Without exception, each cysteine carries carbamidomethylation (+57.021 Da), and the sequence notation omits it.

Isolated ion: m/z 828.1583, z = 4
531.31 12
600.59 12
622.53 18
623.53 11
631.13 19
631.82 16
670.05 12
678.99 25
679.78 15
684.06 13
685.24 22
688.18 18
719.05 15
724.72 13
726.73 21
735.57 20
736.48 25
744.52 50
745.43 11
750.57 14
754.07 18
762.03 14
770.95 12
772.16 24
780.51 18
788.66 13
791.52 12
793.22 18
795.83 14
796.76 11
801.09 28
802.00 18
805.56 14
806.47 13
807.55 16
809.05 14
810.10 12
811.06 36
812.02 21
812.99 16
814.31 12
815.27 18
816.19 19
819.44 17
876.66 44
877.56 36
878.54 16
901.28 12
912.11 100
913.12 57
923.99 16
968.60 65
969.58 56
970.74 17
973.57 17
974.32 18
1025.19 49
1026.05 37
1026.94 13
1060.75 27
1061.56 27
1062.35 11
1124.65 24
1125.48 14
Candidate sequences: {"DKATSNICTAQALLANMAAMYAVYHGPEGLK": 0.90}
Molecular formula: C143H229N39O45S3
Calculated mass: 3308.5992 Da
Mass error: +1.5 ppm
Cleavages seen: 7 of 30
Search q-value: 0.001
Fragment matches: b14^2 744.52; y15^2 819.44; y16^2 876.66; y17^2 912.11; y18^2 968.60; b19^2 or b9-H2O 973.57; y19^2 1025.19; y20^2 1060.75; y21^2 1124.65

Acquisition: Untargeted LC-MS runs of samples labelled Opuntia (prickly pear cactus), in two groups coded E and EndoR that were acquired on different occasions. The digesting enzyme was trypsin. The technique used to fragment the peptides was CID. Fragments were measured at unit resolution, so match them within 0.5 m/z.